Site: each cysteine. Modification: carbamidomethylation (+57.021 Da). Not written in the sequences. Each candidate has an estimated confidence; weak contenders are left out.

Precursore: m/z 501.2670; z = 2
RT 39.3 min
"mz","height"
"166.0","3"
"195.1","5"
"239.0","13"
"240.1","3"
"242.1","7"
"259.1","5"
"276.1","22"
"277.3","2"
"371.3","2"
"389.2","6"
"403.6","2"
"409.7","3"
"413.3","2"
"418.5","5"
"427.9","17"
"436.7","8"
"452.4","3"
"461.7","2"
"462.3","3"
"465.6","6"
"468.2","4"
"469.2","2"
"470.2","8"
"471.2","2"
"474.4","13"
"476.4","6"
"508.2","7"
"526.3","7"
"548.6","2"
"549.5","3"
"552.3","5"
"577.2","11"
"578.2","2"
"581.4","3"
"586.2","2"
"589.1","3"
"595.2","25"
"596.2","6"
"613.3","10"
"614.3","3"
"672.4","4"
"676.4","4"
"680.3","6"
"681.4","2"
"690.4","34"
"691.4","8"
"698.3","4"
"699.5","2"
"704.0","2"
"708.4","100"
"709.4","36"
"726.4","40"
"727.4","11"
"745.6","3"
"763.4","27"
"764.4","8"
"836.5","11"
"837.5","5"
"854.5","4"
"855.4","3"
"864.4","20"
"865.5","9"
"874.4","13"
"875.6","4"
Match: HTSSLSLKE
Confidence in the match: almost certain
Modified residues: none
Elemental formula: C42H72N12O16
Calculated mass: 1000.5189 Da
Precursor mass error: +0.5 ppm
Bond coverage: 8 of 8
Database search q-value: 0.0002
Protein: Glucosidase 2 subunit alpha (gls2, Q9US55)
Protein's organism: Schizosaccharomyces pombe
Precursor neutral mass: 1000.519 Da
Residues whose order the peaks leave open: none
Peaks accounted for: {"b(2)": 239.0, "y(2)-NH3": 259.1, "y(2)": 276.1, "y(3)-H2O": 371.3, "y(3)": 389.2, "b(4)": 413.3, "b(8)(2+)": 427.9, "b(5)-H2O": 508.2, "b(5)": 526.3, "b(6)-H2O": 595.2, "b(6)-H2O M+1": 596.2, "b(6)": 613.3, "b(6) M+1": 614.3, "y(6)": 676.4, "b(7)-H2O": 708.4, "b(7)-H2O M+1": 709.4, "b(7)": 726.4, "b(7) M+1": 727.4, "y(7)": 763.4, "y(7) M+1": 764.4, "b(8)-H2O": 836.5, "b(8)": 854.5, "b(8) M+1": 855.4, "y(8)": 864.4, "y(8) M+1": 865.5}

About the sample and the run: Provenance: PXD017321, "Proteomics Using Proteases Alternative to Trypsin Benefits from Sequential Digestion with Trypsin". The analysed material came from Schizosaccharomyces pombe OY26. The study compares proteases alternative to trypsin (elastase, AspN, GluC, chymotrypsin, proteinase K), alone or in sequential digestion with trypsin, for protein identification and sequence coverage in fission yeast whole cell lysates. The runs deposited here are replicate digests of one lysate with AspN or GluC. Conditions of this sample: strain: oy26; material: whole cell lysate; extract: in-gel digest with GluC. Proteolytic enzyme: Glu-C. How were the spectra acquired? On LTQ Orbitrap Elite, using CID. Expect fragment mass errors of up to 0.5 m/z.